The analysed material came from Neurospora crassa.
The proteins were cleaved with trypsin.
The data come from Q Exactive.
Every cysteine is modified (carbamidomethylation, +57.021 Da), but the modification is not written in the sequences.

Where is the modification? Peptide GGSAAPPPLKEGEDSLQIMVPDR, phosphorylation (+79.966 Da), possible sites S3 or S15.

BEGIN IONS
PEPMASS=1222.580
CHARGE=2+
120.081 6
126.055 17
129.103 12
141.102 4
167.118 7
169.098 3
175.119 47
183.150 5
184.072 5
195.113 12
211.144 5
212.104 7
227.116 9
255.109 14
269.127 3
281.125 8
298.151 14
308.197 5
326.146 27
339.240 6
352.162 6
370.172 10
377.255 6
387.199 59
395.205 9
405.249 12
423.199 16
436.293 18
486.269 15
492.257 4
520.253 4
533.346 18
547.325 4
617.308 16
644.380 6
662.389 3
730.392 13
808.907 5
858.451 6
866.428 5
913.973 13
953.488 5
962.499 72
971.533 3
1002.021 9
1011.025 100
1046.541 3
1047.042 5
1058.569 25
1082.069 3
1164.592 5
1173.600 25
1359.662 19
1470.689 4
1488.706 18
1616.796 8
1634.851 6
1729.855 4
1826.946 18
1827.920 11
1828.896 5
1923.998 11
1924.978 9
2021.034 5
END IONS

S3 is the site: GGS(ph)AAPPPLKEGEDSLQIMVPDR. When tested against y17²⁺ at 962.499, y18²⁺ at 1011.025 and y9 at 1058.569, the placement at S3 holds and the placement at S15 does not.

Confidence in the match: high, 99%
Assigned peaks: 141.102 [internal AP-CO] | 167.118 [internal PP-CO] | 169.098 [internal AP] | 175.119 [y1] | 183.150 [internal PL-CO] | 184.072 [b3-H3PO4] | 195.113 [internal PP] | 211.144 [internal PL] | 255.109 [b4-H3PO4] | 308.197 [internal PPL] | 326.146 [b5-H3PO4] | 339.240 [internal PLK] | 370.172 [y3-NH3] | 387.199 [y3] | 405.249 [internal PPPL] | 423.199 [b6-H3PO4] | 436.293 [internal PPLK] | 486.269 [y4] | 520.253 [b7-H3PO4] | 533.346 [internal PPPLK] | 617.308 [y5] | 662.389 [internal PPPLKE] | 730.392 [y6] | 808.907 [y14²⁺] | 858.451 [y7] | 913.973 [y16²⁺] | 953.488 [y17-H2O²⁺] | 962.499 [y17²⁺] | 971.533 [y8] | 1002.021 [y18-H2O²⁺] | 1011.025 [y18²⁺] | 1046.541 [y19²⁺] | 1047.042 [y19²⁺ iso1] | 1058.569 [y9] | 1082.069 [y20²⁺] | 1173.600 [y10] | 1359.662 [y12] | 1470.689 [y13-H2O] | 1488.706 [y13] | 1616.796 [y14] | 1826.946 [y16] | 1923.998 [y17] | 2021.034 [y18]